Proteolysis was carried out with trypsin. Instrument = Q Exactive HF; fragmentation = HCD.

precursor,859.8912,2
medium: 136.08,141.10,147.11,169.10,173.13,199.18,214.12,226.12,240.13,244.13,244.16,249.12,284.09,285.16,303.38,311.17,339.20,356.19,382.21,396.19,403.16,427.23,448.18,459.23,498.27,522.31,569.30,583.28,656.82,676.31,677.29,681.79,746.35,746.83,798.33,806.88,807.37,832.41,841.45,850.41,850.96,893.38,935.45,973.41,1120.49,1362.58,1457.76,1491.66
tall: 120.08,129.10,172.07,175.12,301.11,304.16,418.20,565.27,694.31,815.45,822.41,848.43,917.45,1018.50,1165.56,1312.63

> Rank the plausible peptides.
GVSINQFC(+47.98)KEFNER
Assignment confidence: high, 90%
Lower-ranked matches: -

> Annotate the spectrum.
120.08: imm. F
129.10: a2
175.12: y1
226.12: b3-18
244.13: b3
304.16: y2
339.20: b4-18
356.19: internal INQ
418.20: y3
565.27: y4
676.31: y5-18
677.29: y5-17
681.79: y10^2
694.31: y5
822.41: y6
973.41: y7
1362.58: y10

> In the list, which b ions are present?
b3.

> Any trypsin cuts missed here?
Total missed: 1 (after K9).